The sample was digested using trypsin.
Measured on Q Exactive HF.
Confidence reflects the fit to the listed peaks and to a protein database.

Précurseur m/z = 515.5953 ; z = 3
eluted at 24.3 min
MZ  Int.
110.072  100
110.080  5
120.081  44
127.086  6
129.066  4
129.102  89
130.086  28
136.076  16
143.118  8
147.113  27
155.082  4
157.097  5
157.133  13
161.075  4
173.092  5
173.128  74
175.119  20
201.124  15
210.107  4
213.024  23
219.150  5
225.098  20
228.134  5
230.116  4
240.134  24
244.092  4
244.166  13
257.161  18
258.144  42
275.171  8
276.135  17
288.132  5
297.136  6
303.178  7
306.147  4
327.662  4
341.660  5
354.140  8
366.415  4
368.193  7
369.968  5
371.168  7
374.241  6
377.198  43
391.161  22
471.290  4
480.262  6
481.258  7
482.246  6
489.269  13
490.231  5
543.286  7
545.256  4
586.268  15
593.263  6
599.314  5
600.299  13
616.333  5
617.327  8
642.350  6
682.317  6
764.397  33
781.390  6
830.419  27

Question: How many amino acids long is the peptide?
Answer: The peptide has 13 residues.

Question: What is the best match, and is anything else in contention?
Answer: HSEKEAVFQDVQK
Conf.: 99%

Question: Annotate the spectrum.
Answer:
- 147.113: y1
- 275.171: y2
- 374.241: y3
- 489.269: y4
- 617.327: y5
- 764.397: y6
- 225.098: b2
- 354.140: b3
- 306.147: b5^2
- 682.317: b6
- 341.660: b6^2
- 781.390: b7
- 586.268: b10^2
- 129.102: y1-18
- 130.086: y1-17
- 257.161: y2-18
- 258.144: y2-17
- 599.314: y5-18
- 600.299: y5-17
- 593.263: b5-18
- 297.136: b5-18^2
- 228.134: int(VQ)
- 244.092: int(QD)
- 276.135: int(FQ)
- 391.161: int(FQD)
- 490.231: int(VFQD)
- 110.072: immonium H
- 120.081: immonium F

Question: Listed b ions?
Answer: b2, b3, b5, b6, b7 and b10.